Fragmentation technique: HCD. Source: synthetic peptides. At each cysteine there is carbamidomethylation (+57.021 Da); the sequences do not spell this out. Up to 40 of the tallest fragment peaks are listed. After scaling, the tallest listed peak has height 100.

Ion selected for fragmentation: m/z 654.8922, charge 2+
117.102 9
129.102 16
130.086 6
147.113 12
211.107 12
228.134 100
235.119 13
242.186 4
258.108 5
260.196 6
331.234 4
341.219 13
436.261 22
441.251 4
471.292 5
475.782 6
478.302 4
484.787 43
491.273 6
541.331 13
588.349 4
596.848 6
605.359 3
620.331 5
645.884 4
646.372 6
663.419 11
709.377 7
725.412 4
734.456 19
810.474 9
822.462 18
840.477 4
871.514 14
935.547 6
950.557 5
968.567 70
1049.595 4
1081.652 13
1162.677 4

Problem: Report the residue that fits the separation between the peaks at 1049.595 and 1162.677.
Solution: A gap of 113.082 fits leucine or isoleucine (L/I), residue mass 113.084.

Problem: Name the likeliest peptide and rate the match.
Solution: VQLPHAGKFALK
Estimated confidence: confident, 99%

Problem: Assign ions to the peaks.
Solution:
  147.113 y1
  260.196 y2
  331.234 y3
  478.302 y4
  663.419 y6
  734.456 y7
  871.514 y8
  436.261 y8++
  968.567 y9
  484.787 y9++
  1081.652 y10
  541.331 y10++
  605.359 y11++
  228.134 b2
  341.219 b3
  646.372 b6
  1049.595 b10
  1162.677 b11
  129.102 y1-H2O
  130.086 y1-NH3
  242.186 y2-H2O
  596.848 y11-NH3++
  211.107 b2-NH3
  645.884 parent-H2O++
  235.119 internal PH
  491.273 internal PHAGK

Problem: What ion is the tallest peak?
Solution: The peak at m/z 228.134 belongs to b2, i.e. the first 2 residues (VQ), charge 1+.